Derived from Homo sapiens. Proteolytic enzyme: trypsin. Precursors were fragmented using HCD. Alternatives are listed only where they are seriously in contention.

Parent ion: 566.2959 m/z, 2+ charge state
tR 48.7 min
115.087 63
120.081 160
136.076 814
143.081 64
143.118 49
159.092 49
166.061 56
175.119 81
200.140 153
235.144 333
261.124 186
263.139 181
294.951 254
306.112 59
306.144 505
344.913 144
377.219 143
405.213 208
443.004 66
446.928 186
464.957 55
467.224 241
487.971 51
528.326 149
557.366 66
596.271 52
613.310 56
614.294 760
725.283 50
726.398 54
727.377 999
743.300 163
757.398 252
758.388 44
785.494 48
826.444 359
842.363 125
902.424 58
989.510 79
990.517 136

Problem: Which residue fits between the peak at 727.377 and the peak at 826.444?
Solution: Spacing 99.067 -> valine (V), residue mass 99.068.

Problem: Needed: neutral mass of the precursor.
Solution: From (m/z − 1.00728) × 2 we get 1130.577 Da.

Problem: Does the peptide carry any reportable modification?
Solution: Yes, list deamidation on Q8.

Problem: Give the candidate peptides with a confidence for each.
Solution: AAYVLFYQ[Deamidated]R
Confidence: high
Other candidates: none close

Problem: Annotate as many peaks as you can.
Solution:
115.09	a2
120.08	imm. F
136.08	imm. Y
143.08	b2
175.12	y1
235.14	internal-YV-CO
263.14	internal-YV
306.14	b3
377.22	a4
405.21	b4
467.22	y3
614.29	y4
727.38	y5
826.44	y6
989.51	y7

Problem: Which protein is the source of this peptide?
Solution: Ubiquitin carboxyl-terminal hydrolase 11 (USP11, P51784), residues 921 to 929; the same sequence is also encoded elsewhere (other genes: 2).

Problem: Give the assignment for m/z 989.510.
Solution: m/z 989.510 corresponds to y7, i.e. the last 7 residues (YVLFYQR), charge 1+.

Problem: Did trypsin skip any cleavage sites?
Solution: There are none.